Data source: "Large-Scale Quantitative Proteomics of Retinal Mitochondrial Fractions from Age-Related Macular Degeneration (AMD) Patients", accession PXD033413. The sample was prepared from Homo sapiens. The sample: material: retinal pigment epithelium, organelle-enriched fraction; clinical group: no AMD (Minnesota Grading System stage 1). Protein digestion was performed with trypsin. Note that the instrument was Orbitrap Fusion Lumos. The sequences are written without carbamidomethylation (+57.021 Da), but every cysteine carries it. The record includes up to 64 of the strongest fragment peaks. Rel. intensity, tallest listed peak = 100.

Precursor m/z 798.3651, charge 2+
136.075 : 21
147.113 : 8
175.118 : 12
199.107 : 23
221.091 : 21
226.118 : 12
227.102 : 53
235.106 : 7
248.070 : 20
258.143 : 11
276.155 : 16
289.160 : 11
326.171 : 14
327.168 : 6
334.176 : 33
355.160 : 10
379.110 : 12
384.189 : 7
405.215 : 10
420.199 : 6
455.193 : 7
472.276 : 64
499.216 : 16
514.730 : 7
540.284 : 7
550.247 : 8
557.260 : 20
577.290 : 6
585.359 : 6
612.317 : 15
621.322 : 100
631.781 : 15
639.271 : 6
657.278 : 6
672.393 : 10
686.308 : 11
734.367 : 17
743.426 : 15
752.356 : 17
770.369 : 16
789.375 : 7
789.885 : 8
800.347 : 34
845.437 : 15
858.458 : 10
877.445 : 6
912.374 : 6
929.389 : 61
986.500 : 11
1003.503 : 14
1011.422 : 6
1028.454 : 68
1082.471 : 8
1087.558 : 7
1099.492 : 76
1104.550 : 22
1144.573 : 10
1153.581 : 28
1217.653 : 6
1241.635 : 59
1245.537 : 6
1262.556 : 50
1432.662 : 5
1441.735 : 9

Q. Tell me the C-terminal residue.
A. Arginine, written R.

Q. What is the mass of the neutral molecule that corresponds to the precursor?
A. Neutral mass = 2 × (m/z − 1.00728) = 1594.716 Da.

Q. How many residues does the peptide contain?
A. Residue count: 13.

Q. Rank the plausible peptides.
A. YGIYAVENEHMNR
Reliability: secure

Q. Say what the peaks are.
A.
y1: 175.118
y2: 289.160
y3: 420.199
y4: 557.260
y5: 686.308
y6: 800.347
y7: 929.389
y8: 1028.454
y8²⁺: 514.730
y9: 1099.492
y9²⁺: 550.247
y10: 1262.556
y10²⁺: 631.781
y12: 1432.662
b2: 221.091
b3: 334.176
y8-NH3: 1011.422
y9-NH3: 1082.471
y10-NH3: 1245.537
YA internal: 235.106
GIYA internal: 405.215
immonium Y: 136.075
Looks chimeric with: GAPEPGTQDASIPVEK, charge 2, m/z 798.40; its peaks: y1 147.113, b3 226.118, y2 276.155, b4 355.160, y4 472.276, y5 585.359, y6 672.393, y7 743.426, y8 858.458, y10 1087.558, y12 1241.635